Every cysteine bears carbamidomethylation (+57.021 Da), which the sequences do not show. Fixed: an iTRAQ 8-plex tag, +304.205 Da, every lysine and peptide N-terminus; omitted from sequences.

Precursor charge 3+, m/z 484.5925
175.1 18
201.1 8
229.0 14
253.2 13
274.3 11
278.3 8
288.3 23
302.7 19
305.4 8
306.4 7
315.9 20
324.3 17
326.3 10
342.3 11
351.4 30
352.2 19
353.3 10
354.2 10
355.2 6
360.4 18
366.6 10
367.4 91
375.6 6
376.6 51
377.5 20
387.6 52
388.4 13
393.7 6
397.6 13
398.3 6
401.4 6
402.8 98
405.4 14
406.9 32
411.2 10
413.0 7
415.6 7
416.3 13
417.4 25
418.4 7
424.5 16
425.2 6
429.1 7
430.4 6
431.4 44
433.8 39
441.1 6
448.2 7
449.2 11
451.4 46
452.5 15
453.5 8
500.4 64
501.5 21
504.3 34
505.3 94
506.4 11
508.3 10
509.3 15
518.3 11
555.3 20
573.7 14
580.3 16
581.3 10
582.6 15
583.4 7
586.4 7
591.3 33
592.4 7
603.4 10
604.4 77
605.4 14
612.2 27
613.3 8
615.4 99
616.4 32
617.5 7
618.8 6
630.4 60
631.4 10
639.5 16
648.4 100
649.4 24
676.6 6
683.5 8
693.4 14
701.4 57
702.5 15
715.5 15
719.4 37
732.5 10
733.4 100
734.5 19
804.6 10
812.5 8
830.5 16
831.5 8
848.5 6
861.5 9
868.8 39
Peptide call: AEVEAGSSELR
Reliability: confident, 99%
PTMs: only the fixed ones
Elemental formula: C53[13C]7H102N17[15N]O23
Calculated mass: 1450.7570 Da
Mass error: -0.9 ppm
Intensity explained: 36%
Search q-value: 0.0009
Source protein: Gasdermin domain containing 1 (Predicted), isoform CRA_a (Gsdmd, A6HS22)
Position in protein: 294-304
Precursor neutral mass: 1450.756 Da
Fragment ions: 175.1 [y1] | 288.3 [y2] | 360.4 [y7(2+)] | 402.8 [b5(2+)] | 431.4 [b6(2+)] | 504.3 [y4] | 505.3 [b2] | 506.4 [b2 13C] | 518.3 [b8(2+)] | 586.4 [b3-18] | 591.3 [y5] | 592.4 [y5 13C] | 604.4 [b3] | 605.4 [b3 13C] | 639.5 [b10(2+)] | 648.4 [y6] | 649.4 [y6 13C] | 715.5 [b4-18] | 719.4 [y7] | 733.4 [b4] | 734.5 [b4 13C] | 848.5 [y8] | 861.5 [b6]

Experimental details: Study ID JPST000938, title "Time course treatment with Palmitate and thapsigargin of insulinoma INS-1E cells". Sample: Rattus rattus. Conditions of this sample: material: INS-1E insulinoma cells; strain: INS-1E. Proteolysis was carried out with trypsin. Acquisition: CID on LTQ Orbitrap Velos. Low-resolution MS/MS; allow 0.5 m/z on fragment masses.